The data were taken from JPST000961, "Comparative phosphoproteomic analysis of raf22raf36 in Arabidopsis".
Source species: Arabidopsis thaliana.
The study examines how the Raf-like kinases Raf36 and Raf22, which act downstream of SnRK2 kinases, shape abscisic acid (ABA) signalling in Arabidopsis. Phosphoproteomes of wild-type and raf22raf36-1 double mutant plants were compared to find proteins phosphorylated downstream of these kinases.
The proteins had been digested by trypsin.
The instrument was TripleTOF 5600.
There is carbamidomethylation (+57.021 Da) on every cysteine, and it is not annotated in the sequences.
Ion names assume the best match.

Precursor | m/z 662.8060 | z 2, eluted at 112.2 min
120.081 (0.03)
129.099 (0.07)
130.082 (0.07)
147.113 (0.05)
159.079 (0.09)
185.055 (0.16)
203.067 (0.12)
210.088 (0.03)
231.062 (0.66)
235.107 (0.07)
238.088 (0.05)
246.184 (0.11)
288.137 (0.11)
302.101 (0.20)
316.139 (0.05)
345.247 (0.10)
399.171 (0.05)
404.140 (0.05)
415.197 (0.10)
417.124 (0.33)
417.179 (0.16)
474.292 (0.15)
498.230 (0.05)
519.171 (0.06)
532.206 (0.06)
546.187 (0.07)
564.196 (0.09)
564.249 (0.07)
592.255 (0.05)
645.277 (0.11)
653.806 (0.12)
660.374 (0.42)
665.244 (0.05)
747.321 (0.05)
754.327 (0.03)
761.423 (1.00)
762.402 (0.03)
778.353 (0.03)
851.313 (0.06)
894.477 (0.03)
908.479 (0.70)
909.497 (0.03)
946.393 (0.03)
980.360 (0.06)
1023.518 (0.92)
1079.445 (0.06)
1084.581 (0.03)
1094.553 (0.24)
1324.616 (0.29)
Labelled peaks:
| m/z | ion |
|---|---|
| 147.113 | y1 +K |
| 246.184 | y2 +V |
| 345.247 | y3 +V |
| 474.292 | y4 +E |
| 660.374 | y5 +W |
| 761.423 | y6 +T |
| 908.479 | y7 +F |
| 1023.518 | y8 +D |
| 1094.553 | y9 +A |
| 231.062 | b2 +DD |
| 302.101 | b3 +A |
| 417.124 | b4 +D |
| 564.196 | b5 +F |
| 665.244 | b6 +T |
| 851.313 | b7 +W |
| 980.360 | b8 +E |
| 1079.445 | b9 +V |
| 546.187 | b5-18 |
| 203.067 | a2 |
| 653.806 | prec-18^2 |
| 1324.616 | prec |
| 288.137 | int. TW |
| 415.197 | int. WEV |
| 417.179 | int. TWE |
| 564.249 | int. FTWE |
| 120.081 | F immonium |
Candidate sequences: {"DDADFTWEVVK": "firm, 99%"}
Mods: none
Molecular formula: C60H85N13O21
Mass error: -0.6 ppm
Explained intensity: 83%
Observed mass: 1323.597 Da
Stretches of unproven order: none